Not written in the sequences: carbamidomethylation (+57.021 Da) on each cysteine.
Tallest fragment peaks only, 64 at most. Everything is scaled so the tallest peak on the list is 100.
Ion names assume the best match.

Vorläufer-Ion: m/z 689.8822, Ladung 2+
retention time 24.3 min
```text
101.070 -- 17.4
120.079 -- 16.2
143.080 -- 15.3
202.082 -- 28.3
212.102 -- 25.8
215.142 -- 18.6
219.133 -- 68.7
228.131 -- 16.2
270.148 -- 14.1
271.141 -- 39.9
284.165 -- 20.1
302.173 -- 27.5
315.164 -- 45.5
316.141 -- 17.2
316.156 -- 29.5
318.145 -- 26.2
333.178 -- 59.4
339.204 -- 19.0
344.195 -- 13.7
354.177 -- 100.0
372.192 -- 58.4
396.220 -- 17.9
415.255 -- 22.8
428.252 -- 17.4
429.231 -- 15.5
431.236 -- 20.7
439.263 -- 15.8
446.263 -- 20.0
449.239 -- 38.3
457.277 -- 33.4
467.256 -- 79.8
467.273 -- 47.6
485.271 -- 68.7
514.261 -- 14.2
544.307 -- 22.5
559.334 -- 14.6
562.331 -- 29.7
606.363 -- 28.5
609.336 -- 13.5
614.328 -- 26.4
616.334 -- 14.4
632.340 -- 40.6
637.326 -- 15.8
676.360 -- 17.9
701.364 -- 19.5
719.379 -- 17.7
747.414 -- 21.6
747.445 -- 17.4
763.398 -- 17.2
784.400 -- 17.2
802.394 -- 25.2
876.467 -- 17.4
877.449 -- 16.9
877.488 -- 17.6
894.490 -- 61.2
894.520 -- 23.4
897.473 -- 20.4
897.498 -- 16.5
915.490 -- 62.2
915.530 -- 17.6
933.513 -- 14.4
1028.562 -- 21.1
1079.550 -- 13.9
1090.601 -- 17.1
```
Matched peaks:
- 219.133: y2 +SL
- 333.178: y3 +N
- 446.263: y4 +I
- 559.334: y5 +L
- 747.414: y7 +ST
- 894.490: y8 +F
- 143.080: b2 +AA
- 271.141: b3 +Q
- 372.192: b4 +T
- 485.271: b5 +I
- 632.340: b6 +F
- 719.379: b7 +S
- 933.513: b9 +TL
- 315.164: y3-H2O
- 316.156: y3-NH3
- 428.252: y4-H2O
- 429.231: y4-NH3
- 876.467: y8-H2O
- 1090.601: y10-H2O
- 354.177: b4-H2O
- 467.256: b5-H2O
- 614.328: b6-H2O
- 701.364: b7-H2O
- 802.394: b8-H2O
- 915.490: b9-H2O
- 1028.562: b10-H2O
- 344.195: a4
- 457.277: a5
- 202.082: internal NS
- 302.173: internal STL
- 415.255: internal STLI
- 449.239: internal TIFS
- 101.070: imm(Q)
- 120.079: imm(F)
Ranked matches:
1. AAQTIFSTLINSL, 99%
Formula: C62H103N15O20; Monoisotopic mass: 1377.7504 Da; Precursor error: -0.4 ppm; Explained intensity: 66%; Cleavages seen: 10 of 12

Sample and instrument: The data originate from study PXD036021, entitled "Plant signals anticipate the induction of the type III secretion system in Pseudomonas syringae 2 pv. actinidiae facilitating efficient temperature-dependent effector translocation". Species: Pseudomonas syringae. Culture supernatants concentrated (3 kDa), acetone precipitated, solubilized in urea/thiourea/CHAPS, trypsin digested; micro-LC C18, TripleTOF 5600+, DDA and DIA (SWATH) label-free. Sample conditions: material: culture supernatant (secretome); medium: hrp-inducing minimal medium (HIM). Digestion protease: trypsin. Instrument: TripleTOF 5600.